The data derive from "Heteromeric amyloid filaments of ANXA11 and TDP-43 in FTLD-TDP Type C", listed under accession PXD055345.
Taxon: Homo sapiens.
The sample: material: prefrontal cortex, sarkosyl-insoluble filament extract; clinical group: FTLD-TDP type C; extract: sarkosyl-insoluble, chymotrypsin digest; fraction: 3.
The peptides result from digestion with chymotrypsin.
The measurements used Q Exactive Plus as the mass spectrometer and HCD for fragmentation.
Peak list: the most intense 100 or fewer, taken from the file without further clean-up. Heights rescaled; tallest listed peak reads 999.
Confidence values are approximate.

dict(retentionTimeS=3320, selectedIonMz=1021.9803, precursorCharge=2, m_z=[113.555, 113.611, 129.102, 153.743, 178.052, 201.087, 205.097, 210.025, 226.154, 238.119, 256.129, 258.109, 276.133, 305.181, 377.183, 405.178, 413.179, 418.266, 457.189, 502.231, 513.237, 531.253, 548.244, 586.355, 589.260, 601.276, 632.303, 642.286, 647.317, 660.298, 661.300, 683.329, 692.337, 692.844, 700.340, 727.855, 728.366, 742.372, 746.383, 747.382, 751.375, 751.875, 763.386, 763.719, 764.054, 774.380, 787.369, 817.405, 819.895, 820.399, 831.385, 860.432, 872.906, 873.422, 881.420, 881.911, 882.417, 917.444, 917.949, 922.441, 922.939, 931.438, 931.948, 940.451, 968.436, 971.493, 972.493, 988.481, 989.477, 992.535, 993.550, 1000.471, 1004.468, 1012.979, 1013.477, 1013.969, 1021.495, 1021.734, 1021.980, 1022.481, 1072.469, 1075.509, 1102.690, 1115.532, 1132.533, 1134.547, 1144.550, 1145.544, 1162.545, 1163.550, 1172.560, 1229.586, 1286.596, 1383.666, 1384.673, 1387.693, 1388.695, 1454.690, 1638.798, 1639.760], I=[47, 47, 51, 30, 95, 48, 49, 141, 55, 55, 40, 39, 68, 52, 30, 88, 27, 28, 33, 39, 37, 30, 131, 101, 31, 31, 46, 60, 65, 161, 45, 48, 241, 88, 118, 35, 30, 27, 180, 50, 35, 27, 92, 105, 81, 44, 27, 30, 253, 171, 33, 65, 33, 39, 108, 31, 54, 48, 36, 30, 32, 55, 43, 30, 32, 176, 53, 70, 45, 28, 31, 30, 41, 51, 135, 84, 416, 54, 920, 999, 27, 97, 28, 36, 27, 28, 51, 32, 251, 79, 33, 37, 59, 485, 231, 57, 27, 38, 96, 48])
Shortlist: {"RFEDVVNQSSPKNC[Carbamidomethyl]TVY": "99%"}
Modified residues: carbamidomethylation on C14 | Calculated mass: 2041.9527 Da | Source protein: Nucleolysin TIAR (TIAL1, Q01085) | Species: Homo sapiens | Precursor neutral mass: 2041.946 Da | Residues whose order the peaks leave open: R1-D4, P11-K12
Identified fragments: 1022.48 [prec++ iso1], 1021.98 [prec++], 1162.55 [b10], 746.38 [b6], 1013.48 [prec-NH3++], 548.24 [b4], 700.34 [internal PKNC[Carbamidomethyl]TV], 881.42 [y7], 1075.51 [b9], 1163.55 [b10 iso1], 988.48 [b8], 647.32 [b5], 860.43 [b7], 1387.69 [b12], 931.44 [b16++], 882.42 [b15++ iso1], 1144.55 [b10-H2O], 1012.98 [prec-H2O++], 747.38 [b6 iso1], 989.48 [b8 iso1], 751.38 [b13++], 872.91 [b15-H2O++], 831.39 [b14++], 922.94 [b16-H2O++ iso1], 968.44 [y8], 1145.54 [b10-H2O iso1], 601.28 [internal PKNC[Carbamidomethyl]T], 881.91 [b15++], 728.37 [b6-H2O], 922.44 [b16-H2O++], 1134.55 [a10], 751.88 [b13++ iso1], 742.37 [b13-H2O++], 1388.70 [b12 iso1]
Probably mixed in: FGAEPSAPGGGGSPGAC[Carbamidomethyl]PALGTK [z=2] - 205.10 [b2], 276.13 [b3], 305.18 [y3], 405.18 [b4], 418.27 [y4], 502.23 [b5], 586.36 [y6], 589.26 [b6], 660.30 [b7], 971.49 [y10], 1072.47 [b13], 1229.59 [y14], 1383.67 [y16]